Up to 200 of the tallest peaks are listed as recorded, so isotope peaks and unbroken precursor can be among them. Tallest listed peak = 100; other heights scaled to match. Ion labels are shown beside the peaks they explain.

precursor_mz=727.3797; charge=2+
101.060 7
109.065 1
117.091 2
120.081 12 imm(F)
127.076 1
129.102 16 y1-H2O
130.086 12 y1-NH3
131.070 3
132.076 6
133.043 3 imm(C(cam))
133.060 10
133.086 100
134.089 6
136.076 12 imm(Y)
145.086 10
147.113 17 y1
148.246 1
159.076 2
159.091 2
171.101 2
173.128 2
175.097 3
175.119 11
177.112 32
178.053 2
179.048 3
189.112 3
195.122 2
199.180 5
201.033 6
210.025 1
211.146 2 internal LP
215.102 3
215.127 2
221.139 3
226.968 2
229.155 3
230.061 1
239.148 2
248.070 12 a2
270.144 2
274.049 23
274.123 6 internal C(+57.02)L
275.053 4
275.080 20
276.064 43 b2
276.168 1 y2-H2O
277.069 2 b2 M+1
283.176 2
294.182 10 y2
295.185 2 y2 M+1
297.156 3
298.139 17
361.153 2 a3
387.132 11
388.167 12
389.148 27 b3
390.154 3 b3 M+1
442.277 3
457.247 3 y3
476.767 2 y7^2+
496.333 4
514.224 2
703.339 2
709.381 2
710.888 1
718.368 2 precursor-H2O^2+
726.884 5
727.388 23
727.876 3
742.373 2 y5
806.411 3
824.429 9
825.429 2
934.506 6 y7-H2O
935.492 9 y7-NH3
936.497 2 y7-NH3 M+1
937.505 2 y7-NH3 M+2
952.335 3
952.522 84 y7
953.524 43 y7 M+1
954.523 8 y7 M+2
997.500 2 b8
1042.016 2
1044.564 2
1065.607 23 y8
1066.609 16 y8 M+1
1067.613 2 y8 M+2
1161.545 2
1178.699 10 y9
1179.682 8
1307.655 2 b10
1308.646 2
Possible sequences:
* N(+0.98)C(+57.02)LLPLREYFK [near certain, 99%]
Chemical formula: C67H104N16O18S
Intensity explained: 49%
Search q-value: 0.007
Protein match: DNA (cytosine-5)-methyltransferase 3-like (Dnmt3l, Q9CWR8)
Protein's organism: Mus musculus
Observed mass: 1452.745 Da

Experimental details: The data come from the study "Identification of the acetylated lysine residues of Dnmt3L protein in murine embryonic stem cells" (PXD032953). The sample is from Mus musculus. Sample conditions: strain: embryonic stem cells; material: FLAG immunoprecipitate, gel band near 50 kDa; extract: anti-FLAG immunoprecipitation, in-gel trypsin/LysC digest. Proteolysis: trypsin. Run on Q Exactive.